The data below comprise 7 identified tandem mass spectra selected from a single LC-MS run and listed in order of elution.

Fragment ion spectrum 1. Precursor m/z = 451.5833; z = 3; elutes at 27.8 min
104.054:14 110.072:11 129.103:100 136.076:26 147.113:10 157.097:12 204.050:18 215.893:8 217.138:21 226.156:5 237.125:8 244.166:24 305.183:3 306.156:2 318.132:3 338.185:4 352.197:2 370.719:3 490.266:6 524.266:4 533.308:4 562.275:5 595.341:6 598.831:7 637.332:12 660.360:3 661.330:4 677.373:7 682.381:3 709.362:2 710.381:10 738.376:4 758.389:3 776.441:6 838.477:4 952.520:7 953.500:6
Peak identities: y1 +K at 147.113; y2 +P at 244.166; y6 at 710.381; y7 +K at 838.477; y8 +N at 952.520; y9^2 +I at 533.308; y10^2 +M at 598.831; b2 +GV at 157.097; b7 at 758.389; y2-18 at 226.156; a2 at 129.103; int ITH at 352.197; immonium M at 104.054; immonium H at 110.072
Peptide call: GVMINKDITHPK
Estimated confidence: 99%
Taxon: Plasmodium falciparum | Order taken from the database: G1-V2, I8-H10

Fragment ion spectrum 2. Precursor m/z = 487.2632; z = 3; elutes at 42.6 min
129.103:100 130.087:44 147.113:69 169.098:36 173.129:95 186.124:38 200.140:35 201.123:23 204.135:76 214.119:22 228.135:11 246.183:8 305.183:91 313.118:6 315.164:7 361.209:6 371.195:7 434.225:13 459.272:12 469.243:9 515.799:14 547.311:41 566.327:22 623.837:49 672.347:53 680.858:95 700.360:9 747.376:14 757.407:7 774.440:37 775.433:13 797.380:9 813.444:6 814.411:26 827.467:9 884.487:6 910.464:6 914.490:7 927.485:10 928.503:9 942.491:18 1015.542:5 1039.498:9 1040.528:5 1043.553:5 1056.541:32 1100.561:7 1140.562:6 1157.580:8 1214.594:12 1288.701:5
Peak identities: y1 +K at 147.113; y2 +G at 204.135; y3 +T at 305.183; y4 +E at 434.225; y5 +L at 547.311; y9^2 at 515.799; y10^2 +T at 566.327; y11^2 +D at 623.837; y12^2 +N at 680.858; b2 +VN at 214.119; y1-18 at 129.103; y1-17 at 130.087; y7-18 at 757.407; y8-17 at 914.490; y12-17^2 at 672.347; a2 at 186.124; int TV-28 at 173.129; int TV at 201.123
Peptide call: VNDTVRLDLETGK
Estimated confidence: 99%
Taxon: Plasmodium falciparum | Order taken from the database: V5-D8

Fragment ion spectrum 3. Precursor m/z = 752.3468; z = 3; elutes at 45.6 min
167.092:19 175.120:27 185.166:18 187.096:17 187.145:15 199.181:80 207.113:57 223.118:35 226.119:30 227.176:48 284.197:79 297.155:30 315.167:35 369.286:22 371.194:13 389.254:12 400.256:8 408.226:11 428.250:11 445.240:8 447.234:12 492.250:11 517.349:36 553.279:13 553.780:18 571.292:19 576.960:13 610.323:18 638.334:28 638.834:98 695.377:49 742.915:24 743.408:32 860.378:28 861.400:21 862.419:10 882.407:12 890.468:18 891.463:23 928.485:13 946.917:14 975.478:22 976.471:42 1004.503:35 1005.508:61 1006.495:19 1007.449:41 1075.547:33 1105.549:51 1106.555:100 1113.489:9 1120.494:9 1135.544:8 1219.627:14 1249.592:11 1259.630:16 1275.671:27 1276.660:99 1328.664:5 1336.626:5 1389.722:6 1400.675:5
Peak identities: y3 +FNK at 408.226; y4 +Y at 571.292; y7 +SSD at 860.378; y8 +F at 1007.449; y9 +K at 1135.544; y10 +N at 1249.592; y15^2 at 882.407; y16^2 +E at 946.917; b4 at 492.250; b10 at 1120.494; y4-18 at 553.279; a2 at 207.113
Peptide call: SFKEEGDNVNKFSSDYFNK
Estimated confidence: 90%
Taxon: Plasmodium falciparum | Order taken from the database: S1-K3, E5-V9, S13-D15, F17-K19

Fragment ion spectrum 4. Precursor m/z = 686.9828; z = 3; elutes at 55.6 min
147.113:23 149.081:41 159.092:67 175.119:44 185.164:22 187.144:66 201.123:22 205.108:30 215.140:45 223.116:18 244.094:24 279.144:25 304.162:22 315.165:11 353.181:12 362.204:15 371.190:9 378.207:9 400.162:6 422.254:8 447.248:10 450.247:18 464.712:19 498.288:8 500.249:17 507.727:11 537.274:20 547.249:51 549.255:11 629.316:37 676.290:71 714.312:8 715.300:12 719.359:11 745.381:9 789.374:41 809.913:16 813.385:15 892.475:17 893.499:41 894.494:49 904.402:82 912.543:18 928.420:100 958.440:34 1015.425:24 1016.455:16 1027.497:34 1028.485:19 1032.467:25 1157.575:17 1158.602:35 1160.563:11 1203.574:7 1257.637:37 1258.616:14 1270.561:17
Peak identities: y1 +R at 175.119; y2 +E at 304.162; y4 +NE at 547.249; y5 +E at 676.290; y6 +L at 789.374; y7 +D at 904.402; y8 +Q at 1032.467; b4 at 450.247; b5 +S at 537.274; b7 +FE at 813.385; b8 +D at 928.420; b8^2 at 464.712; b9 +V at 1027.497; b11 +QD at 1270.561; y8-17 at 1015.425; y8-18^2 at 507.727; a4 at 422.254
Peptide call: VNVHSFEDVQDLENEER
Estimated confidence: 99%
Taxon: Plasmodium falciparum | Order taken from the database: V1-H4, F6-E7, N14-E15

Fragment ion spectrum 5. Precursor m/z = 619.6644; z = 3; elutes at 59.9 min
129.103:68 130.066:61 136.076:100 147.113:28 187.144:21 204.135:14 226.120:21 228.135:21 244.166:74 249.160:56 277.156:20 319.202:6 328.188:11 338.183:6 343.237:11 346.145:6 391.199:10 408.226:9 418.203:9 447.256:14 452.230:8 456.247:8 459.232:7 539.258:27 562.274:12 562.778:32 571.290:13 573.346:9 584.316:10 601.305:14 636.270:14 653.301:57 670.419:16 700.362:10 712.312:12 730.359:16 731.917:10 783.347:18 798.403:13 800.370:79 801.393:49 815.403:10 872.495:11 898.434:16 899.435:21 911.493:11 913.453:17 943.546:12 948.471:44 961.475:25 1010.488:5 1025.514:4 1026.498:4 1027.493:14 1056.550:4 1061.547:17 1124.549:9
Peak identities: y1 +K at 147.113; y2 +P at 244.166; y3 +V at 343.237; y6 +DVL at 670.419; y8 +AM at 872.495; y9 +A at 943.546; b2 +LN at 228.135; b7 at 815.403; b10 +VAA at 1056.550; y1-18 at 129.103; b15-18^2 at 798.403
Peptide call: LNEDNKTVAAMDVLVPK
Estimated confidence: 99%
Taxon: Plasmodium falciparum | Order taken from the database: L1-N2, E3-T7, D12-L14

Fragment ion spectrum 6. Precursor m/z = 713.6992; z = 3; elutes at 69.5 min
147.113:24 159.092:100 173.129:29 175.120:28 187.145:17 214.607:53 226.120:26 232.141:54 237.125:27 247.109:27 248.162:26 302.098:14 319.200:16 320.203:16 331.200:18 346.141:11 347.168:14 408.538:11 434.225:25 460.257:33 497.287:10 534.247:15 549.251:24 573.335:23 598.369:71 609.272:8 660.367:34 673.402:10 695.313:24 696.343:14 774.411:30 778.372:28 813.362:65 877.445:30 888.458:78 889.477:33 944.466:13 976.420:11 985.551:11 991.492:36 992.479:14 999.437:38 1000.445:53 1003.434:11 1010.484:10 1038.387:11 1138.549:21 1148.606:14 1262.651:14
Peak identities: y1 +R at 175.120; y2 +G at 232.141; y3 +D at 347.168; y4 +L at 460.257; y5 +I at 573.335; y6 +S at 660.367; y7 +N at 774.411; y8 +N at 888.458; y10 +FL at 1148.606; y11 +N at 1262.651; b7 at 778.372; b8 +V at 877.445; b9 +N at 991.492; b10 +F at 1138.549
Peptide call: KEGYTQAVNFLNNSILDGR
Estimated confidence: 99%
Taxon: Plasmodium falciparum | Order taken from the database: K1-A7

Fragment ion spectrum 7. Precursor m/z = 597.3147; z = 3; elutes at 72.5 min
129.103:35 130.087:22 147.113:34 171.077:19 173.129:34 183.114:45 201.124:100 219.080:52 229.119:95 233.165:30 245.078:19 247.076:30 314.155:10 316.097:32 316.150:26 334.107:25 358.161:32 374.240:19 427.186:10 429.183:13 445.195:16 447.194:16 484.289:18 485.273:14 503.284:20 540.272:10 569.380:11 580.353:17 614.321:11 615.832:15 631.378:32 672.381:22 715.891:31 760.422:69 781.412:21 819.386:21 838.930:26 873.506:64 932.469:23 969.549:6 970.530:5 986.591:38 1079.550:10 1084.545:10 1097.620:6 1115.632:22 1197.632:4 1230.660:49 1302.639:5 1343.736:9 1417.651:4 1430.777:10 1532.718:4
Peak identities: y1 +K at 147.113; y3 +NI at 374.240; y4 +E at 503.284; y5 +K at 631.378; y6 +E at 760.422; y7 +I at 873.506; y8 +L at 986.591; y9 +E at 1115.632; y10 +D at 1230.660; y10^2 at 615.832; y11 +L at 1343.736; y11^2 at 672.381; y12 +S at 1430.777; y12^2 at 715.891; y13^2 +M at 781.412; y14^2 +D at 838.930; b2 +ID at 229.119; b4 +MS at 447.194; y1-18 at 129.103; y1-17 at 130.087; y4-18 at 485.273; y9-18 at 1097.620; b4-18 at 429.183; a2 at 201.124; int MS at 219.080; int DE at 245.078; int DM at 247.076; int DMS-18 at 316.097; int SLD at 316.150; int DMS at 334.107; int LDE at 358.161; int SLDE at 445.195
Peptide call: IDMSLDELIEKENIK
Estimated confidence: 99%
Taxon: Plasmodium falciparum | Order taken from the database: N13-I14

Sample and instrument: Source species: Plasmodium falciparum 3D7. Recorded for this sample: strain: 3D7. Enzymatic digestion was performed using trypsin. Fragmentation was carried out by HCD, with Q Exactive HF-X as the instrument.